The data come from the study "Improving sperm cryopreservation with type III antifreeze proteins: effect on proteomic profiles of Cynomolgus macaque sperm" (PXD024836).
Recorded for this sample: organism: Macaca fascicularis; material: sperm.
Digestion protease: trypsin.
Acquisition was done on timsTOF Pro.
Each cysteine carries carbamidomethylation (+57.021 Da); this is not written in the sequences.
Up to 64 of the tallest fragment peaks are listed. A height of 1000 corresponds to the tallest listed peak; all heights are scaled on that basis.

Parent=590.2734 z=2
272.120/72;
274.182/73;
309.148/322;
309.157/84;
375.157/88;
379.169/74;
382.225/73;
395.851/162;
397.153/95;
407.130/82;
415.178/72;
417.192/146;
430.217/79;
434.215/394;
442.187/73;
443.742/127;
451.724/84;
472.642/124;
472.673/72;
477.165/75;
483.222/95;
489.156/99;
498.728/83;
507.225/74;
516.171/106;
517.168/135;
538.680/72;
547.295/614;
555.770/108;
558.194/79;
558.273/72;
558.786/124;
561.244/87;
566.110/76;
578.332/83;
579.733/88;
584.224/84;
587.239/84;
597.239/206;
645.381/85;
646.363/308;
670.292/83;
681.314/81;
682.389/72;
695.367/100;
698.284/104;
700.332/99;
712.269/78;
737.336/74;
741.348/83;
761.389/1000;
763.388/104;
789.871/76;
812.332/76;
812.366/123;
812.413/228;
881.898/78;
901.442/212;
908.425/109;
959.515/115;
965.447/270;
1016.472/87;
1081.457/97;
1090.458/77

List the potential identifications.
- VDGM[+15.9949]DVLCVR - secure

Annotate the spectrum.
b3 272.120, y2 274.182, y3-NH3 417.192, y3 434.215, y8++ 483.222, b5-H2O 516.171, y4 547.295, precursor-CH4SO++ 558.273, y5 646.363, y6 761.389, y8-CH4SO 901.442, y7 908.425, y8 965.447, y9-CH4SO 1016.472

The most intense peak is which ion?
m/z 761.389: y6, the last 6 residues (DVLCVR), charge 1+.